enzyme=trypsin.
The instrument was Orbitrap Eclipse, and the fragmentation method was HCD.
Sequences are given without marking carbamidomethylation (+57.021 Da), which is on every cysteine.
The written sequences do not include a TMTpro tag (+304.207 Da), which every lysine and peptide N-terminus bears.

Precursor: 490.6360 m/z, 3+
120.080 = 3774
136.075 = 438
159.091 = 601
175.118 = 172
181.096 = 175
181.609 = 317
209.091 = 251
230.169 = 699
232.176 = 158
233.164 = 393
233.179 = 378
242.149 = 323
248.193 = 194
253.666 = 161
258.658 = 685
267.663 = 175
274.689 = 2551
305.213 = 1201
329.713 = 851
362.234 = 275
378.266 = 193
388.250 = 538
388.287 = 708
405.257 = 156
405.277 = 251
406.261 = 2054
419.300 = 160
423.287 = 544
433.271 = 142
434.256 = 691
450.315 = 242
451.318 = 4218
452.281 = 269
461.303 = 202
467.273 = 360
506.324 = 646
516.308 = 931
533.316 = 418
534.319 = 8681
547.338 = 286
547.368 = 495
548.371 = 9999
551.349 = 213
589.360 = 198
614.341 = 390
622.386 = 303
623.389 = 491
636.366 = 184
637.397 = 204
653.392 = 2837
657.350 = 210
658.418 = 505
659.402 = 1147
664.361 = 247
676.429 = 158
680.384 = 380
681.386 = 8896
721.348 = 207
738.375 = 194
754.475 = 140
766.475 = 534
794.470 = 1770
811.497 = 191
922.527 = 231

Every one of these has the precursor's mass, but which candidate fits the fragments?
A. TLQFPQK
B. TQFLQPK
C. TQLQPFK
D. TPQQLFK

B.

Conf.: firm
Marked peaks: [(120.080, "Imm-F"), (242.149, "internal-LQ"), (274.689, "y2++"), (305.213, "whole tag"), (378.266, "a1"), (406.261, "b1"), (451.318, "y1"), (506.324, "a2"), (516.308, "b2-H2O"), (534.319, "b2"), (548.371, "y2"), (653.392, "a3"), (658.418, "y3-H2O"), (659.402, "y3-NH3"), (664.361, "b3-NH3"), (676.429, "y3"), (681.386, "b3"), (766.475, "a4"), (794.470, "b4"), (922.527, "b5")]